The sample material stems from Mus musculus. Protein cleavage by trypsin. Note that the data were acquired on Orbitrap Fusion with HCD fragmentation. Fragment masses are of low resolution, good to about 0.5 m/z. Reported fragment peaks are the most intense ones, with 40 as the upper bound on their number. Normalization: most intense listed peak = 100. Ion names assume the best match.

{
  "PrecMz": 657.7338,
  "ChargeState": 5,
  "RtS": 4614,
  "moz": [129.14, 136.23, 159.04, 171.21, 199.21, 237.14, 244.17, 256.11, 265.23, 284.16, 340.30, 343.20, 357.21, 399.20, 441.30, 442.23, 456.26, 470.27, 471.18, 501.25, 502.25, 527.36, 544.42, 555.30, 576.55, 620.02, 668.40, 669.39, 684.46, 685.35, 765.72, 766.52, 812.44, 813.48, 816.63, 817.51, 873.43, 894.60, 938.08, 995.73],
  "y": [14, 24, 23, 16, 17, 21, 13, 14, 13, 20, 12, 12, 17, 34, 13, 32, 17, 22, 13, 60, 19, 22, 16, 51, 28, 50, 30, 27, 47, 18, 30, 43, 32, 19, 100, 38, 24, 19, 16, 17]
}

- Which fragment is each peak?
  y4+	501.25
y7+ +PTI	812.44
y10++ +PNK	576.55
y11++ +S	620.02
y12++ +E	684.46
y14++ +TY	816.63
y16++ +GV	894.60
y17++ +S	938.08
y18++ +D	995.73
y24+++	873.43
b2+ +VV	199.21
b4+ +QD	442.23
b5+ +L	555.30
b6+ +I	668.40
y1-H2O+	129.14
a2+	171.21
a5+	527.36
imm. W	159.04
y4+ M+1	502.25
y7+ M+1	813.48

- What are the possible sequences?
  VVQDLIPWDAGTDSGVTYESPNKPTIPQEK [0.99]

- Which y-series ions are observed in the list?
  y4, y7, y10, y11, y12, y14, y16, y17, y18 and y24.

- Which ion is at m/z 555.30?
  m/z 555.30 is b5+: the first 5 residues (VVQDL), charge 1+.

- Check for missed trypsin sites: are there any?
  Missed cleavages: none.

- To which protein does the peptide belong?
  Spondin-1 (Spon1, Q8VCC9), residues 346 to 375 (other genes whose proteins hold it: 1).